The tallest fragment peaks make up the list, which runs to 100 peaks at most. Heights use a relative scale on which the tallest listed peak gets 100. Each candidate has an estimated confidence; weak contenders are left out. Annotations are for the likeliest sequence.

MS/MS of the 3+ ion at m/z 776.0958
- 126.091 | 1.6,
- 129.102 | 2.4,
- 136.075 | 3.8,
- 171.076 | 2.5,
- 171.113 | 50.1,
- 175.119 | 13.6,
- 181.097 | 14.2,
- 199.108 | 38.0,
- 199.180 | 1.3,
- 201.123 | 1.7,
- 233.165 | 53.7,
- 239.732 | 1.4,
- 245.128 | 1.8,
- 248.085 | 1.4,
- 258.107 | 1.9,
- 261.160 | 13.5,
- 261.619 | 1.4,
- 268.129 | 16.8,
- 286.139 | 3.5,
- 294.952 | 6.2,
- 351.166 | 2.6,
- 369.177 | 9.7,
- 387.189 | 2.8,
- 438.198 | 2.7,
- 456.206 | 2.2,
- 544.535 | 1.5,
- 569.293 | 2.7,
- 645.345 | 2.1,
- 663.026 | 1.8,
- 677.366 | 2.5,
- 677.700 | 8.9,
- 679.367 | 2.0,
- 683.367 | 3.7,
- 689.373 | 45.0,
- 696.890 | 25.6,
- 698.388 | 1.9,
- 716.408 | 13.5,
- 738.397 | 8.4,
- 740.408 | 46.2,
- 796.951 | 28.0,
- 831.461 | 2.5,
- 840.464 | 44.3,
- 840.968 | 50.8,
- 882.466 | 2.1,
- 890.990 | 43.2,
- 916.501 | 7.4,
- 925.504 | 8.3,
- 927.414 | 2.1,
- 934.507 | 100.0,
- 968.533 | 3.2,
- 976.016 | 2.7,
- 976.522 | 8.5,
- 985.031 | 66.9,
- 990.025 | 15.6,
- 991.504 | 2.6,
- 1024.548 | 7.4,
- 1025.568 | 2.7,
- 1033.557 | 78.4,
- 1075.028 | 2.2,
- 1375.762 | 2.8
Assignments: [(175.119, "y1 +R"), (716.408, "y6"), (696.890, "y11^2"), (740.408, "y12^2 +S"), (796.951, "y13^2 +L"), (840.464, "y14^2 +S"), (890.990, "y15^2 +T"), (934.507, "y16^2 +S"), (985.031, "y17^2 +T"), (1033.557, "y18^2 +P"), (689.373, "y18^3"), (738.397, "y19^3 +F"), (261.160, "b2 +LF"), (1375.762, "y11-17"), (831.461, "y14-18^2"), (925.504, "y16-18^2"), (976.016, "y17-18^2"), (976.522, "y17-17^2"), (1024.548, "y18-18^2"), (233.165, "a2"), (171.113, "PT-28 internal"), (181.097, "PT-18 internal"), (199.108, "PT internal"), (201.123, "SL internal"), (245.128, "FP internal"), (268.129, "PTS-18 internal"), (286.139, "PTS internal"), (387.189, "PTST internal"), (136.075, "imm. Y"), (840.968, "y14^2 isotope")]
Candidates:
#1 LFPTSTSLSPFYLRPPSFLR (confidence 99%)
Chemical formula: C112H168N26O28
Error: +5.8 ppm
Share of listed intensity explained: 89%
Protein match: Alpha-crystallin B chain (CRYAB, P02511)
Protein positions: 37-56
Precursor neutral mass: 2325.266 Da
Specificity: one end was not made by the enzyme

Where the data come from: The sample is from Homo sapiens. Sample conditions: material: lens fiber cells; extract: urea-insoluble fraction; lens region: cortex. Proteolysis: trypsin. Data were collected with HCD fragmentation on Q Exactive.